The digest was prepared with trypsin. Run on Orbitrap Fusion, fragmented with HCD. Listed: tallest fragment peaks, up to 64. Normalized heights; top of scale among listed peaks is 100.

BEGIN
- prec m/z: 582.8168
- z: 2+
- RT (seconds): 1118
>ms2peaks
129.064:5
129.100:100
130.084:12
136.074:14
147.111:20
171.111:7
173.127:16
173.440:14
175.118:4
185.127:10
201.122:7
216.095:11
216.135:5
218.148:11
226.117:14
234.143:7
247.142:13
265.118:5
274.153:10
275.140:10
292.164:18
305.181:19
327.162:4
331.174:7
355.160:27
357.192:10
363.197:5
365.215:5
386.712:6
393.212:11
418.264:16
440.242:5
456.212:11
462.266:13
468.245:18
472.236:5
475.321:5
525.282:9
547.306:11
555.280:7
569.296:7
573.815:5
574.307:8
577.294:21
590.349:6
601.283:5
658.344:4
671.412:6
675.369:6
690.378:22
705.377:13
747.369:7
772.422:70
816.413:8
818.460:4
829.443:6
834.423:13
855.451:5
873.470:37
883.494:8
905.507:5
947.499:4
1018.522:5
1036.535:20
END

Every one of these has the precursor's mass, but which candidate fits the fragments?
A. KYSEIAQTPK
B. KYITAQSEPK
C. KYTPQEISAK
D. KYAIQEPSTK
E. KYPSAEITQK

Candidate C, KYTPQEISAK. Matched b and y ion counts: 5 for A, 5 for B, 16 for C, 6 for D and 5 for E.

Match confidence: high
Marked peaks: 129.10: y1-H2O | 130.08: y1-NH3 | 136.07: immonium Y | 147.11: y1 | 201.12: y2-NH3 | 218.15: y2 | 226.12: int PQ | 265.12: int YT | 274.15: y5++ | 275.14: b2-NH3 | 292.16: b2 | 305.18: y3 | 355.16: int PQE | 365.22: a3 | 386.71: y7++ | 393.21: b3 | 418.26: y4 | 468.25: int PQEI | 547.31: y5 | 555.28: int PQEIS | 573.82: prec-H2O++ | 574.31: prec-NH3++ | 658.34: y6-NH3 | 675.37: y6 | 747.37: b6 | 772.42: y7 | 855.45: y8-H2O | 873.47: y8 | 947.50: b8 | 1018.52: b9 | 1036.54: y9